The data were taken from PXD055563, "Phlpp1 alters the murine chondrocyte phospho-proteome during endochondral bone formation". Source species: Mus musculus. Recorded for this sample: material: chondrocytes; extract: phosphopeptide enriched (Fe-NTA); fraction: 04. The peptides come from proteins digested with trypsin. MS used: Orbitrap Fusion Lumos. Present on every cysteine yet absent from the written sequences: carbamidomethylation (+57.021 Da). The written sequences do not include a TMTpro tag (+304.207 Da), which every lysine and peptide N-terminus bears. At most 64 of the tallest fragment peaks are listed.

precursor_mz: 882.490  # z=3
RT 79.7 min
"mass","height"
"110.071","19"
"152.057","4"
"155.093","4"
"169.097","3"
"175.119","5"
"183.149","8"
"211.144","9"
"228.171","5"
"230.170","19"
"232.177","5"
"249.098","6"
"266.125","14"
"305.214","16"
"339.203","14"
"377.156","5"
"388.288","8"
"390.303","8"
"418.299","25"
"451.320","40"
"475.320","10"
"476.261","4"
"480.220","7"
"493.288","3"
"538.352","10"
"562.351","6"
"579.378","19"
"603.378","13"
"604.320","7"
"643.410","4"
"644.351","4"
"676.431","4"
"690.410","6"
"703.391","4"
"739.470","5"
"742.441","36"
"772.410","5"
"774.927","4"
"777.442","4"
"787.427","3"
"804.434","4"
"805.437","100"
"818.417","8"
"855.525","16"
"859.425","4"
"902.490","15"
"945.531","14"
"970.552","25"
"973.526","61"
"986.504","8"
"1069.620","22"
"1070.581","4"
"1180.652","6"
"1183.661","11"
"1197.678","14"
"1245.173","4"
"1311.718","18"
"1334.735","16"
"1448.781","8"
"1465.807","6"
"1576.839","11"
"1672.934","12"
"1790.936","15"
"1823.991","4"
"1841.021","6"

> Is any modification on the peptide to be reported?
Modifications to report: none.

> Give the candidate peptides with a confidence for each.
{"LGQSDPAPLQHQVDIYQK": "high, 99%"}

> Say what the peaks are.
mz,ion
805.44,b5
973.53,b7
451.32,y1
742.44,y3
418.30,b1
970.55,y5
1069.62,y6
579.38,y2
110.07,immonium H
1311.72,b10
1334.74,y8
855.53,y4
305.21,whole tag
902.49,b6
1790.94,b14
266.13,int QH
1197.68,y7
339.20,int PLQ
945.53,a7
603.38,b3
1672.93,y11
1576.84,b12
1183.66,b9
475.32,b2
211.14,int PL
390.30,a1
183.15,int PL-CO
1448.78,b11
604.32,int PLQHQ
480.22,int HQVD
1180.65,y7-NH3
1841.02,y13
562.35,y2-NH3
690.41,b4
703.39,int PLQHQV
476.26,int PLQH
1823.99,y13-NH3
777.44,a5
644.35,int PAPLQH
1070.58,b8
169.10,int PA
787.43,b5-H2O

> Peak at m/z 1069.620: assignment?
The peak at m/z 1069.620 belongs to y6, i.e. the last 6 residues (VDIYQK), charge 1+.

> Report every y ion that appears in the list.
y1, y2, y3, y4, y5, y6, y7, y8, y11 and y13.

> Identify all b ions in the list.
b1, b2, b3, b4, b5, b6, b7, b8, b9, b10, b11, b12 and b14.

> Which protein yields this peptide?
Transketolase (Tkt, P40142), residues 187 to 204; it is shared, with other genes numbering 1.